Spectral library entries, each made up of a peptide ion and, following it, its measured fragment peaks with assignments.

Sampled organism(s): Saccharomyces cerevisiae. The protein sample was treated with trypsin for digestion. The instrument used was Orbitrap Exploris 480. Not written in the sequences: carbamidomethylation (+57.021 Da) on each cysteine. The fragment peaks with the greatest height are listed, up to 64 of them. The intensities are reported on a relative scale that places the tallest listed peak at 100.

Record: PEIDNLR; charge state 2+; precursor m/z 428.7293
> 102.055 4.2 Imm-E
> 110.071 11.5
> 112.087 2.8 Imm-R-NH3
> 115.087 1.9
> 116.071 1.8
> 120.081 4.4
> 122.731 1.7
> 129.102 12.4
> 130.086 2.2
> 132.022 1.7
> 136.076 6.8
> 138.056 2.1
> 141.066 1.7
> 147.113 3.6
> 149.046 5.6
> 158.091 4.0 y1-NH3
> 159.075 1.8
> 159.113 3.6
> 167.055 12.4
> 167.081 1.8
> 167.119 1.6
> 170.059 2.0
> 175.119 19.0 y1
> 197.129 2.2
> 199.107 47.5 a2
> 199.129 3.2
> 199.180 2.7
> 208.953 5.6
> 215.138 2.7
> 225.043 2.9
> 227.103 34.3 b2
> 230.077 2.0 int DN
> 234.146 2.1
> 241.750 1.7
> 243.150 1.6
> 244.168 1.7
> 271.177 3.5 y2-NH3
> 281.161 1.6
> 288.204 3.0 y2
> 303.214 2.0
> 341.017 13.3
> 343.003 1.9
> 343.162 3.5 int IDN
> 356.894 2.9
> 359.028 78.3
> 385.220 1.7 y3-NH3
> 399.063 2.1
> 401.256 2.7
> 402.245 26.5 y3
> 418.240 4.8
> 419.724 3.3 precursor-H2O^2+
> 462.235 1.6
> 498.341 2.5
> 500.242 3.8 y4-NH3
> 517.271 25.0 y4
> 569.259 1.8 b5
> 612.341 1.9 y5-H2O
> 613.332 4.0 y5-NH3
> 630.356 91.8 y5
> 636.408 2.0
> 725.412 2.0
> 741.391 14.1 y6-H2O
> 742.376 2.6 y6-NH3
> 759.399 100.0 y6
Assignment confidence: secure

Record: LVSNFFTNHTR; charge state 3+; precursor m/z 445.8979
> 102.055 4.1
> 110.072 5.7 Imm-H
> 118.032 3.1
> 120.081 23.2 Imm-F
> 129.102 10.6
> 130.087 4.9
> 136.076 8.9
> 143.118 2.0
> 147.113 4.8
> 149.045 6.3
> 150.045 3.5
> 157.060 3.1
> 167.056 11.3
> 168.057 7.0
> 173.129 2.8
> 175.120 5.7 y1
> 183.113 2.3
> 185.165 21.2 a2
> 186.124 4.9
> 187.145 2.9
> 201.125 2.3
> 202.082 12.8
> 213.161 2.9 b2
> 224.065 2.7
> 225.044 2.3
> 226.046 2.5
> 234.123 2.4
> 249.125 2.5
> 251.151 1.8
> 272.173 6.6
> 276.168 1.8 y2
> 304.131 3.1
> 341.021 5.2
> 342.018 18.1
> 342.997 1.9
> 344.000 4.0
> 349.149 2.0 int SNF
> 357.228 3.7
> 359.029 33.5
> 360.029 100.0
> 388.197 2.0 y6^2+
> 400.060 2.0
> 413.228 3.2 y3
> 430.087 11.4
> 451.199 2.2
> 461.733 3.5 y7^2+
> 501.239 2.3
> 527.268 5.0 y4
> 562.268 2.1 y9^2+
> 598.325 2.1
> 628.317 18.3 y5
> 676.374 2.5
> 677.389 4.2
> 758.365 2.5 y6-NH3
> 775.384 14.5 y6
> 922.453 6.8 y7
> 1365.853 1.9
Assignment confidence: secure